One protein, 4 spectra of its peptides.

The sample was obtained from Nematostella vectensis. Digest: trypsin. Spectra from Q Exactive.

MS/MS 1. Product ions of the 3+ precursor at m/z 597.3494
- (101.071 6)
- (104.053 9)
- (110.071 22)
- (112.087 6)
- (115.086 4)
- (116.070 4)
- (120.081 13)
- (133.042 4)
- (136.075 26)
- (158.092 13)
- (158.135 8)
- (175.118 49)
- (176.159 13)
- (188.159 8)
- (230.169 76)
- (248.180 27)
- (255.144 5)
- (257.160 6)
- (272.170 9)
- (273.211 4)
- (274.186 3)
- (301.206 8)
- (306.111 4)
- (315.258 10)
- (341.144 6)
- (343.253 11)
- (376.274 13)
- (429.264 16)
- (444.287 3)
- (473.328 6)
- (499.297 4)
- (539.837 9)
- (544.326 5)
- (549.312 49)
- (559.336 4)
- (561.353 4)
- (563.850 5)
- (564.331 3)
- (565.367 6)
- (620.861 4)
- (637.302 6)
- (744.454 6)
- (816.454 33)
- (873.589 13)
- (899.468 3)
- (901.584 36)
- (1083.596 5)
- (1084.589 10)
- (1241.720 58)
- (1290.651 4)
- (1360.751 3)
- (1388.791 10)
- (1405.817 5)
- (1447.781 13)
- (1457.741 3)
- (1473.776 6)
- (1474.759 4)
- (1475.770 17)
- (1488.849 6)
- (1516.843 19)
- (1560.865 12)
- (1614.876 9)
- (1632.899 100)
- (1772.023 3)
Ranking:
  [TMT6plex]-LSNK[TMT6plex]PQDFQVR | very high, 99%
Peaks accounted for: 175.12 (y1) | 274.19 (y2) | 549.31 (y4) | 1360.75 (y9) | 1447.78 (y10) | 343.25 (b1) | 544.33 (b3) | 901.58 (b4) | 563.85 (b6++) | 1241.72 (b7) | 1388.79 (b8) | 1516.84 (b9) | 158.09 (y1-NH3) | 257.16 (y2-NH3) | 315.26 (a1) | 873.59 (a4) | 1488.85 (a9) | 341.14 (PQD internal) | 559.34 (SNK[TMT6plex] internal) | 101.07 (imm(Q)) | 112.09 (imm(R-NH3)) | 120.08 (imm(F)) | 230.17 (intact tag)

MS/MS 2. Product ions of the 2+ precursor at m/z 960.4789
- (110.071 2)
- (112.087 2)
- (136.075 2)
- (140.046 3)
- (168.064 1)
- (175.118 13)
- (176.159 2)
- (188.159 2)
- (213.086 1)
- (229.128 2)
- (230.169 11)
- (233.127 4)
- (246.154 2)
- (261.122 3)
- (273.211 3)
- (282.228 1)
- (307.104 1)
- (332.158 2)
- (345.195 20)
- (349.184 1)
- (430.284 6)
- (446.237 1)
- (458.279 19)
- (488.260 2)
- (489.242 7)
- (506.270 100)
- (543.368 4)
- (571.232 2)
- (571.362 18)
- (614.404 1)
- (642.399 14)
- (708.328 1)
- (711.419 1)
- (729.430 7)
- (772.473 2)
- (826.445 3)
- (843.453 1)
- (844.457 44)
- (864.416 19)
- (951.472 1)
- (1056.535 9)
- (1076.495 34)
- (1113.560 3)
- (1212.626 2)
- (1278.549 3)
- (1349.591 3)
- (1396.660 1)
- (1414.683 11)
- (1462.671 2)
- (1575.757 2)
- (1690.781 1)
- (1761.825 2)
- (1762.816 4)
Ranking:
  [TMT6plex]-DLLASDPDGVSDPYAR | very high, 99%
Peaks accounted for: 175.12 (y1) | 246.15 (y2) | 506.27 (y4) | 708.33 (y6) | 864.42 (y8) | 1076.50 (y10) | 1278.55 (y12) | 1349.59 (y13) | 1462.67 (y14) | 1575.76 (y15) | 345.20 (b1) | 458.28 (b2) | 571.36 (b3) | 642.40 (b4) | 729.43 (b5) | 844.46 (b6) | 1056.54 (b8) | 1113.56 (b9) | 1212.63 (b10) | 1414.68 (b12) | 229.13 (y2-NH3) | 488.26 (y4-H2O) | 489.24 (y4-NH3) | 711.42 (b5-H2O) | 826.45 (b6-H2O) | 1396.66 (b12-H2O) | 430.28 (a2) | 543.37 (a3) | 614.40 (a4) | 951.47 (precursor-H2O++) | 213.09 (DP internal) | 233.13 (PY-CO internal) | 261.12 (PY internal) | 332.16 (PYA internal) | 571.23 (PDGVSD internal) | 112.09 (imm(R-NH3)) | 136.08 (imm(Y)) | 230.17 (intact tag)

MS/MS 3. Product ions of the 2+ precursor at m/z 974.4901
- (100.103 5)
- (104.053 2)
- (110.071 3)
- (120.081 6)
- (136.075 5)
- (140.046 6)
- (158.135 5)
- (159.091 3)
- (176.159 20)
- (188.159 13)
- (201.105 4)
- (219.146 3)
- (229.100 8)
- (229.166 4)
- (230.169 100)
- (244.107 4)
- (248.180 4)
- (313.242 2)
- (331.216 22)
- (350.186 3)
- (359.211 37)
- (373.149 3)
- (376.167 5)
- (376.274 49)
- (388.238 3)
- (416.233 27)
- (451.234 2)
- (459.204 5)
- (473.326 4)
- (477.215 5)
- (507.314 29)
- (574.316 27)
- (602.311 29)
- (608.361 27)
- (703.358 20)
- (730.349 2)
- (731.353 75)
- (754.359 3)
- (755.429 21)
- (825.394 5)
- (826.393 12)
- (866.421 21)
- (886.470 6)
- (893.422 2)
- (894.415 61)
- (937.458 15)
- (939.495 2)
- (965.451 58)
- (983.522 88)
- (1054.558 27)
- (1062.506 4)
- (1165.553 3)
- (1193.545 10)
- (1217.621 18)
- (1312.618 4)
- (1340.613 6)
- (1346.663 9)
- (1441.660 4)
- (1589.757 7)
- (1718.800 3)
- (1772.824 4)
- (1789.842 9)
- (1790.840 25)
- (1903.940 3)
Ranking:
  [TMT6plex]-EGWEYAPMFTMK[TMT6plex] | very high, 99%
Peaks accounted for: 376.27 (y1) | 507.31 (y2) | 608.36 (y3) | 755.43 (y4) | 886.47 (y5) | 983.52 (y6) | 1054.56 (y7) | 1217.62 (y8) | 1346.66 (y9) | 1589.76 (y11) | 359.21 (b1) | 416.23 (b2) | 602.31 (b3) | 731.35 (b4) | 894.42 (b5) | 965.45 (b6) | 1062.51 (b7) | 1193.55 (b8) | 1340.61 (b9) | 1441.66 (b10) | 331.22 (a1) | 388.24 (a2) | 574.32 (a3) | 703.36 (a4) | 866.42 (a5) | 937.46 (a6) | 1165.55 (a8) | 1312.62 (a9) | 201.11 (PM-CO internal) | 229.10 (PM internal) | 244.11 (GW internal) | 373.15 (GWE internal) | 376.17 (PMF internal) | 477.22 (PMFT internal) | 104.05 (imm(M)) | 120.08 (imm(F)) | 136.08 (imm(Y)) | 159.09 (imm(W)) | 230.17 (intact tag)

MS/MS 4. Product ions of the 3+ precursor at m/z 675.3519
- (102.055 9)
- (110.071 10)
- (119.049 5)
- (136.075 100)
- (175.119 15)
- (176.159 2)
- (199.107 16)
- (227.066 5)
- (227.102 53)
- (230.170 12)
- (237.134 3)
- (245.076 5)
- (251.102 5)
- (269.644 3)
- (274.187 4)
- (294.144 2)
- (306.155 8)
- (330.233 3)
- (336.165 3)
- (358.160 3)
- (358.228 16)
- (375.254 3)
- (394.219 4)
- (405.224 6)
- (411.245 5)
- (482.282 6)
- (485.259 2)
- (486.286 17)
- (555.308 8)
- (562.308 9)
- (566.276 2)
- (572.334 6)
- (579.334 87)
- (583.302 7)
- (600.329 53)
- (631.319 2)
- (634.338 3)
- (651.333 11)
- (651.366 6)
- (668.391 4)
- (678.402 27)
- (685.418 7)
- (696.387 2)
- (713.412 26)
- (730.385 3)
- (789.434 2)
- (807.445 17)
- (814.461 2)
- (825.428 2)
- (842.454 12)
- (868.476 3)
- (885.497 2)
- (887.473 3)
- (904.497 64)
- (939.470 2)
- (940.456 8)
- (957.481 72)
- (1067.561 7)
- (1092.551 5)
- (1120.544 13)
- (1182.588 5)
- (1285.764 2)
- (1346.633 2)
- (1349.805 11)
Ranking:
  [TMT6plex]-QQNIEDYPEVPAHVR | very high, 99%
Peaks accounted for: 175.12 (y1) | 274.19 (y2) | 411.25 (y3) | 482.28 (y4) | 579.33 (y5) | 678.40 (y6) | 807.45 (y7) | 904.50 (y8) | 1067.56 (y9) | 1182.59 (y10) | 358.23 (b1) | 486.29 (b2) | 600.33 (b3) | 713.41 (b4) | 842.45 (b5) | 957.48 (b6) | 1120.54 (b7) | 1346.63 (b9) | 394.22 (y3-NH3) | 562.31 (y5-NH3) | 789.43 (y7-H2O) | 887.47 (y8-NH3) | 583.30 (b3-NH3) | 696.39 (b4-NH3) | 825.43 (b5-NH3) | 939.47 (b6-H2O) | 940.46 (b6-NH3) | 330.23 (a1) | 572.33 (a3) | 685.42 (a4) | 814.46 (a5) | 1092.55 (a7) | 199.11 (PE-CO internal) | 227.07 (ED-H2O internal) | 227.10 (PE internal) | 237.13 (HV internal) | 245.08 (ED internal) | 306.16 (PAH internal) | 358.16 (IED internal) | 405.22 (VPAH internal) | 631.32 (PEVPAH internal) | 102.06 (imm(E)) | 110.07 (imm(H)) | 136.08 (imm(Y)) | 230.17 (intact tag)

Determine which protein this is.
C2 domain-containing protein (NEMVEDRAFT_v1g50268, A7SHC0).

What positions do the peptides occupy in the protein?
LSNKPQDFQVR (10-20), QQNIEDYPEVPAHVR (627-641), EGWEYAPMFTMK (850-861), DLLASDPDGVSDPYAR (924-939).

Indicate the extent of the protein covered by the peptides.
Covered: 54 of 1189 residues = 5%.